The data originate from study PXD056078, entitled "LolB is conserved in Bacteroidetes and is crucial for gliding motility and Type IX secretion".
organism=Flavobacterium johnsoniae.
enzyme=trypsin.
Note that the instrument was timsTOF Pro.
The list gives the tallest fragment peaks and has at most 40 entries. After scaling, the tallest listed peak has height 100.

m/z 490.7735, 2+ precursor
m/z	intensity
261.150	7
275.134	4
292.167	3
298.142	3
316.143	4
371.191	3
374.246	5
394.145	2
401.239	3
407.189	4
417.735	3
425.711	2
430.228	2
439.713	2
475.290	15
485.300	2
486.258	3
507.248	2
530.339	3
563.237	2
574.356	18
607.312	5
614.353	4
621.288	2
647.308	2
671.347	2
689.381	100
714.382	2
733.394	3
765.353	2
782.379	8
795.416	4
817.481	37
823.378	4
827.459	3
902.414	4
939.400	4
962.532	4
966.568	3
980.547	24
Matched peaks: 374.246 (y4), 475.290 (y5), 574.356 (y6), 689.381 (y7), 817.481 (y8), 292.167 (b2), 407.189 (b3), 607.312 (b5), 980.547 (precursor)
Match: YKDVTIGGK
Assignment confidence: almost certain
Mods: none
Formula: C44H73N11O14
Intensity explained: 67%
Bonds covered: 5 of 8
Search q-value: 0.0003
From protein: DUF2911 domain-containing protein (SAMN05444388_11275, A0A1M5TY20)
Organism: Flavobacterium johnsoniae
Order taken from the database: I6-K9